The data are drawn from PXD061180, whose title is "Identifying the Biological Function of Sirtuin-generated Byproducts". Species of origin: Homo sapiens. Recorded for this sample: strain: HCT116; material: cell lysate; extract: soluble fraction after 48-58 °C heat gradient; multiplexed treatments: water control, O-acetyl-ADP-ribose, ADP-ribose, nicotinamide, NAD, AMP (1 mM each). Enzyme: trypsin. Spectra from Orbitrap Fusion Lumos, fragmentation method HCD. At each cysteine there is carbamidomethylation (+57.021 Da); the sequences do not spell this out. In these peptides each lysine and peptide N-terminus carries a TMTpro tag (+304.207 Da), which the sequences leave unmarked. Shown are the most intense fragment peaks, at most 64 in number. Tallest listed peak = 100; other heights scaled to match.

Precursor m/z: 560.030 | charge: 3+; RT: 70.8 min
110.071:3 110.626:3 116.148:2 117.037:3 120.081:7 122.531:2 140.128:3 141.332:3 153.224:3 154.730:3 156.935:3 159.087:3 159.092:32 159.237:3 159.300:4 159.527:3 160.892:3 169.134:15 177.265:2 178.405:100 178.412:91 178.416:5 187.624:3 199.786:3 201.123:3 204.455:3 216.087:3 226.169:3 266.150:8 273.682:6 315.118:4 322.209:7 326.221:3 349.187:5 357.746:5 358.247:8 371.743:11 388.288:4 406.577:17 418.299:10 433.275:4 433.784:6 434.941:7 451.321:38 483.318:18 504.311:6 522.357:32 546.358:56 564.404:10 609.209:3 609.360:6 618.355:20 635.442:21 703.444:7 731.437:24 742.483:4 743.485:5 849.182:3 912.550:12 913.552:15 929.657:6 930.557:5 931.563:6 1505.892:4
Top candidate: LQPVSTILAK
Estimated confidence: confident, 99%
Elemental formula: C65[13C]14H138N14[15N]4O20 | Calculated monoisotopic mass: 1677.0686 Da | Share of listed intensity explained: 26% | Bond coverage: 7 of 9 | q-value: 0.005 | Measured neutral mass: 1677.068 Da
Matched peaks:
  418.30 b_1
  451.32 y_1
  522.36 y_2
  546.36 b_2
  635.44 y_3
  742.48 b_4
  912.55 b_6-H2O
  930.56 b_6
  931.56 b_6 13C